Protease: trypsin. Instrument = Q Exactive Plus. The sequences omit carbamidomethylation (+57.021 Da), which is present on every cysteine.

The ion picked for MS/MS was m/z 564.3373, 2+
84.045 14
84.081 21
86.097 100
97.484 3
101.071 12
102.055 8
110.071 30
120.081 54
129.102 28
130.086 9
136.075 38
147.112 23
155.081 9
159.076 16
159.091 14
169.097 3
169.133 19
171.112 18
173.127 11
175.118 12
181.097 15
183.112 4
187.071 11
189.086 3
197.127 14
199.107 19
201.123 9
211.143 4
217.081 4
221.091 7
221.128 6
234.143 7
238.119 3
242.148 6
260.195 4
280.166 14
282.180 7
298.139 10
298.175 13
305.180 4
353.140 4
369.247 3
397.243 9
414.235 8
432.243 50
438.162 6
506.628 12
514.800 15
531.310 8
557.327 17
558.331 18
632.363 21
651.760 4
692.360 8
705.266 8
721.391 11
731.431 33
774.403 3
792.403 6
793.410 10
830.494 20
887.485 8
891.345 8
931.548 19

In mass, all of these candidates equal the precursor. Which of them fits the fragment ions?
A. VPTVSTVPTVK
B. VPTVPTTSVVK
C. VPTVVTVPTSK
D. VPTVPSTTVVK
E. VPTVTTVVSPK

C

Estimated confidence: 99%
Identified fragments: 84.08 is imm. K-NH3 | 129.10 is y1-H2O | 130.09 is y1-NH3 | 147.11 is y1 | 169.13 is a2 | 197.13 is b2 | 234.14 is y2 | 280.17 is b3-H2O | 298.18 is b3 | 369.25 is a4 | 397.24 is b4 | 414.24 is y4-H2O | 432.24 is y4 | 514.80 is y10 2+ | 531.31 is y5 | 632.36 is y6 | 731.43 is y7 | 830.49 is y8 | 931.55 is y9